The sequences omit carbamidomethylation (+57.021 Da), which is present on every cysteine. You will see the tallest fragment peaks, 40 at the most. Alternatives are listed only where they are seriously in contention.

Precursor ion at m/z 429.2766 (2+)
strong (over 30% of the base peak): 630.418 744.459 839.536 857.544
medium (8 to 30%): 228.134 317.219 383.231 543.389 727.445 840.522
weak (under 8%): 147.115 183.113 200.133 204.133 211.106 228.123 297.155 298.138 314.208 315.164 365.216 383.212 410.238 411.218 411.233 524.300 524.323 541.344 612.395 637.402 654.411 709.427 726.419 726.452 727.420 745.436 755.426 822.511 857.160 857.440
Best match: INSILLGK (confidence 99%)
Mods: none; Elemental formula: C39H72N10O11; Precursor mass error: +0.5 ppm; Matched intensity: 80%; Bonds covered: 6 of 7; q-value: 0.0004; Source protein: CUB domain-containing protein (D915_001440, A0A4E0S3I2); Species: Fasciola hepatica; Observed mass: 856.539 Da
Matched peaks:
y(1)	147.115
y(2)	204.133
b(2)-NH3	211.106
b(2)	228.134
b(3)-H2O	297.155
b(3)-NH3	298.138
int(SIL)	314.208
b(3)	315.164
y(3)	317.219
b(4)-H2O	410.238
b(4)-NH3	411.218
b(5)-NH3	524.300
b(5)	541.344
y(5)	543.389
y(6)	630.418
b(6)-NH3	637.402
b(6)	654.411
y(7)-H2O	726.452
y(7)-NH3	727.445
y(7)	744.459
prec	857.544

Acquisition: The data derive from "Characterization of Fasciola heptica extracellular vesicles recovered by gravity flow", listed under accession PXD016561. The sample was taken from Fasciola hepatica. Experimental condition: material: extracellular vesicles from excretory-secretory products; time: adult stage, 5 h culture; extract: gravity flow dialysis isolation. The peptides result from digestion with trypsin.